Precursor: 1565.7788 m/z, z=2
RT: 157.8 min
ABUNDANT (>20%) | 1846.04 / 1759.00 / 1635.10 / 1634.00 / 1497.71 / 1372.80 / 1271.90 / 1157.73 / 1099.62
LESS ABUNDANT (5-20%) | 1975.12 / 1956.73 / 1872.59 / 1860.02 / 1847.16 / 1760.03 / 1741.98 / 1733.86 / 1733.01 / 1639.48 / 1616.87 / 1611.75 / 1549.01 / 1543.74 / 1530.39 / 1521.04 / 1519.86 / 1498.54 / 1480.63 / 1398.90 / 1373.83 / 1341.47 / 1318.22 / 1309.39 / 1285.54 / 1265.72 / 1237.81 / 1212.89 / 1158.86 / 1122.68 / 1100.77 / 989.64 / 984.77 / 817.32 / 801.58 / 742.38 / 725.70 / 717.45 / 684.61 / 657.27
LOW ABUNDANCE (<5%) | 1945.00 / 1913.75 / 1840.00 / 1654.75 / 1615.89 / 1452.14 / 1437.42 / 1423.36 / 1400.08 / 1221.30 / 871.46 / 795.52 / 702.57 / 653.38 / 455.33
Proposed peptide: [Carbamidomethyl]-DIEELC[Carbamidomethyl]PNAWLVNFTNPAGMVTEALLR
How sure: fair, 70%
Next best: none in contention
Observed mass: 3129.543 Da
Annotated peaks: 455.33 -> y4-NH3; 657.27 -> b5; 684.61 -> y6-H2O; 702.57 -> y6; 801.58 -> y7; 817.32 -> b6; 989.64 -> y9; 1099.62 -> b9; 1100.77 -> b9 iso1; 1157.73 -> y11; 1158.86 -> y11 iso1; 1237.81 -> y22++; 1271.90 -> y12; 1285.54 -> b10; 1372.80 -> y13; 1373.83 -> y13 iso1; 1398.90 -> b11; 1400.08 -> b11 iso1; 1423.36 -> y25++; 1480.63 -> b12-NH3; 1497.71 -> b12; 1498.54 -> b12 iso1; 1519.86 -> y14; 1521.04 -> y14 iso1; 1611.75 -> b13; 1615.89 -> y15-H2O; 1616.87 -> y15-NH3; 1634.00 -> y15; 1635.10 -> y15 iso1; 1733.01 -> y16; 1733.86 -> y16 iso1; 1741.98 -> b14-NH3; 1759.00 -> b14; 1760.03 -> b14 iso1; 1846.04 -> y17; 1847.16 -> y17 iso1; 1860.02 -> b15

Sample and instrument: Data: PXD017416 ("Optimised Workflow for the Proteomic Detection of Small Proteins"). The biological source of the sample is Bacillus subtilis subsp. subtilis str. 168. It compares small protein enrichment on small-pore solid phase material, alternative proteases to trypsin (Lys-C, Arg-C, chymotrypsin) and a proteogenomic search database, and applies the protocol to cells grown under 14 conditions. Sample conditions: strain: 168 trp+; material: cells; extract: trypsin digest; method: LTQ Orbitrap Elite, CID. The protease here was trypsin. Ions fragmented via CID. The fragment scans are low resolution (about ±0.5 m/z).